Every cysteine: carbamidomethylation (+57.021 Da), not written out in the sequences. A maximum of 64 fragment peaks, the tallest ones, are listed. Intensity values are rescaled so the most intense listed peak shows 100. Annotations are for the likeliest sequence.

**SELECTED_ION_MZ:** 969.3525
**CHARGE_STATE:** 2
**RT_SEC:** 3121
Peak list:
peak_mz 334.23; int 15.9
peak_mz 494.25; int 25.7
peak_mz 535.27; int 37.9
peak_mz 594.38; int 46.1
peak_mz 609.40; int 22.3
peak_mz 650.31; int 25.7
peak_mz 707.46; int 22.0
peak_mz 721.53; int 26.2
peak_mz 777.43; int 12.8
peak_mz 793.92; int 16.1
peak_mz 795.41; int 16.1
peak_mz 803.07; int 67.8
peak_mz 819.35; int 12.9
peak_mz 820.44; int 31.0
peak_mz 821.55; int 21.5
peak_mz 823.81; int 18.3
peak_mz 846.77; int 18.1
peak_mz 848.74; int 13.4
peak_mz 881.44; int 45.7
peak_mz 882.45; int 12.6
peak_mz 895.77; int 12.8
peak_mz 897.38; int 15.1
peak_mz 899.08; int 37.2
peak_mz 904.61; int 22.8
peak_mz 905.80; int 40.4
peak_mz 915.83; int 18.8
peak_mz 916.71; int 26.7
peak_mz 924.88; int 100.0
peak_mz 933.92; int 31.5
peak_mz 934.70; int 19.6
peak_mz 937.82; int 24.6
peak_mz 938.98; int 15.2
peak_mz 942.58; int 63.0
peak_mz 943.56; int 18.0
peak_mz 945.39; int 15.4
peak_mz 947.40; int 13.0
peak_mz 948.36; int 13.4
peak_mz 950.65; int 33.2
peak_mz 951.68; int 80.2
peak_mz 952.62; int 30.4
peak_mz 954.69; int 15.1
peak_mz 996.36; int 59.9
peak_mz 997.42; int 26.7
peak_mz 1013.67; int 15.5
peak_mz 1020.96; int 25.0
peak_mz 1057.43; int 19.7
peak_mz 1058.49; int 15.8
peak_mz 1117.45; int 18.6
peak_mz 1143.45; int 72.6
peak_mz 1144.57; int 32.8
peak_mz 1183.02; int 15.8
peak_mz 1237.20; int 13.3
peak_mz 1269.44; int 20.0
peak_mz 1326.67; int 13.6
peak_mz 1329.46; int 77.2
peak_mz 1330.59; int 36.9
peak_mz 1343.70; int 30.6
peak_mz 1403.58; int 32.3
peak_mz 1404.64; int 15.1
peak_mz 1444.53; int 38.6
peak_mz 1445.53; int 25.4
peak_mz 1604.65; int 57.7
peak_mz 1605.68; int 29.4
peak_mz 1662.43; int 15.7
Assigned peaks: 535.27: y5; 650.31: y6; 721.53: y7; 881.44: y8; 996.36: y9; 1143.45: y10; 1329.46: y12; 1444.53: y13; 1604.65: y14; 803.07: y14(2+); 895.77: y15(2+); 334.23: b2; 494.25: b3; 609.40: b4; 795.41: b6; 942.58: b7; 1057.43: b8; 1403.58: b11; 1662.43: b14; 793.92: y14-H2O(2+); 777.43: b6-H2O; 882.45: y8+i; 943.56: b7+i; 997.42: y9+i; 1058.49: b8+i; 1144.57: y10+i; 1330.59: y12+i; 1404.64: b11+i; 1445.53: y13+i; 1605.68: y14+i
Best match: FWCDGEFDCADGSDEK - 99%
Formula: C81H108N20O32S2 | Explained intensity: 52% | From protein: Low-density lipoprotein receptor-related protein 1B (Lrp1b, Q9JI18) | Residues: 3532-3547 | Protein's organism: Mus musculus | Precursor neutral mass: 1936.690 Da | Residues whose order the peaks leave open: G5-E6, G12-D14, E15-K16

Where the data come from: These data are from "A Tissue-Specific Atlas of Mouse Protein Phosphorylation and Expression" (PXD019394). Species sampled: Mus musculus. Recorded for this sample: run type: fraction series; material: brain; extract: whole proteome, in-gel tryptic digest; fraction: 1. Cleavage enzyme: trypsin. Run on LTQ Orbitrap, fragmented with CID. MS2 resolution: low (0.5 m/z tolerance).